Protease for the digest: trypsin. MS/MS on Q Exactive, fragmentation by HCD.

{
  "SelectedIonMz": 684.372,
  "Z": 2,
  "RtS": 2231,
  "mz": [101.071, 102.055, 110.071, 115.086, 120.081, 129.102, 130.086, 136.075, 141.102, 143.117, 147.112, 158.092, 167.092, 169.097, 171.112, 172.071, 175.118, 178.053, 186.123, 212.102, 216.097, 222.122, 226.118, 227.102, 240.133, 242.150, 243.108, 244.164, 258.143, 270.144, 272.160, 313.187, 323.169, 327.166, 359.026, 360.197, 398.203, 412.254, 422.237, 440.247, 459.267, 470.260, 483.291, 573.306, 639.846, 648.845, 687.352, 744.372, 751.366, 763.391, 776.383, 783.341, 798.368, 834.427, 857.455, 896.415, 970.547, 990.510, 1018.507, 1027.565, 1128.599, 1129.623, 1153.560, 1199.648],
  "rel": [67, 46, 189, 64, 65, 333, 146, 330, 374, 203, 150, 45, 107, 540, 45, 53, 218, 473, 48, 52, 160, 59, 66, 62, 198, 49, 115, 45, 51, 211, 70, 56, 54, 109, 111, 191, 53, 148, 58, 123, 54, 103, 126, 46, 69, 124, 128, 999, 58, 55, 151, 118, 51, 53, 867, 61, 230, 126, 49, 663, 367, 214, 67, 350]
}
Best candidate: APATGLLGNNVGAGR, probability 0.99
PTMs: none; Formula: C57H98N20O19; Calculated monoisotopic mass: 1366.7317 Da; Matched intensity: 60%; Backbone bonds with an ion: 12 of 14; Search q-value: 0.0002; Observed mass: 1366.729 Da; Stretches of unproven order: G12-G14
Fragment matches: 175.12 (y(1)+); 360.20 (y(4)+); 459.27 (y(5)+); 573.31 (y(6)+); 687.35 (y(7)+); 744.37 (y(8)+); 857.46 (y(9)+); 970.55 (y(10)+); 1027.57 (y(11)+); 1128.60 (y(12)+); 1199.65 (y(13)+); 648.85 (y(14)++); 169.10 (b(2)+); 240.13 (b(3)+); 398.20 (b(5)+); 158.09 (y(1)-NH3+); 639.85 (y(14)-H2O++); 222.12 (b(3)-H2O+); 323.17 (b(4)-H2O+); 141.10 (a(2)+); 143.12 (int GL-CO); 171.11 (int GL); 172.07 (int GN); 270.14 (int PAT); 272.16 (int TGL); 327.17 (int PATG); 440.25 (int PATGL)